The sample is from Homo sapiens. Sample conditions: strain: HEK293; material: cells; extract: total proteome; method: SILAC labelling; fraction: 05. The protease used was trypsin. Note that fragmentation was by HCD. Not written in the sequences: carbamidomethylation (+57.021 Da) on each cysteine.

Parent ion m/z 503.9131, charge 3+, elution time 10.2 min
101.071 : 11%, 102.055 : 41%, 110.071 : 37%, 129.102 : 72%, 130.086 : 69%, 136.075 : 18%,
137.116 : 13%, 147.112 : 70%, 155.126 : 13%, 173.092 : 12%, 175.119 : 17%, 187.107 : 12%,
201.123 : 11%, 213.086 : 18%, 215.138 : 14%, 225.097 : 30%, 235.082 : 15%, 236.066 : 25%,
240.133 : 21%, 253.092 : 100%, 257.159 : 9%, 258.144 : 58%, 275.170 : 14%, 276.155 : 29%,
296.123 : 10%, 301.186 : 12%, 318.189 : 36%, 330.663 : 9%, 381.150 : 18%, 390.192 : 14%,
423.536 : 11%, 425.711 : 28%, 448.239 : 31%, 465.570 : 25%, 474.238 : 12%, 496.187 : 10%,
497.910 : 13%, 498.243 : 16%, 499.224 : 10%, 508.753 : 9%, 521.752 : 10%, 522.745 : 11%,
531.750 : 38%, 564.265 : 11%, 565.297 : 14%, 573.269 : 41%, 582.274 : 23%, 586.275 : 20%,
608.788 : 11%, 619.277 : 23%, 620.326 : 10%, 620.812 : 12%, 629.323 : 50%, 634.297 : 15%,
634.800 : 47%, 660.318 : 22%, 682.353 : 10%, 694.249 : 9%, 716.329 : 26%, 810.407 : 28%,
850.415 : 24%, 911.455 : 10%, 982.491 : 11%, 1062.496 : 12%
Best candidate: DHQLREAPDTAEK, 99%
Modifications: none | Share of listed intensity explained: 67% | Protein: Coiled-coil domain-containing protein 124 (CCDC124, Q96CT7) | Location: 107-119 | Protein's organism: Homo sapiens | Observed mass: 1508.717 Da
Peak labels: 253.09 b2, 129.10 y1-H2O, 147.11 y1, 130.09 y1-NH3, 258.14 y2-H2O, 629.32 y11²⁺, 573.27 b10-H2O²⁺, 102.06 Imm-E, 531.75 b9²⁺, 110.07 Imm-H, 448.24 y4, 225.10 a2, 276.16 y2, 425.71 b7²⁺, 465.57 y12³⁺, 850.42 b7, 582.27 b10²⁺, 660.32 y6, 213.09 int. PD, 381.15 b3, 498.24 p-NH3³⁺, 235.08 b2-H2O, 565.30 y10²⁺, 390.19 b6²⁺, 497.91 p-H2O³⁺, 173.09 int. TA, 620.81 y11-NH3²⁺, 1062.50 b9, 474.24 b8²⁺, 522.75 b9-H2O²⁺, 608.79 b11-H2O²⁺, 101.07 Imm-Q, 508.75 y9²⁺, 330.66 y6²⁺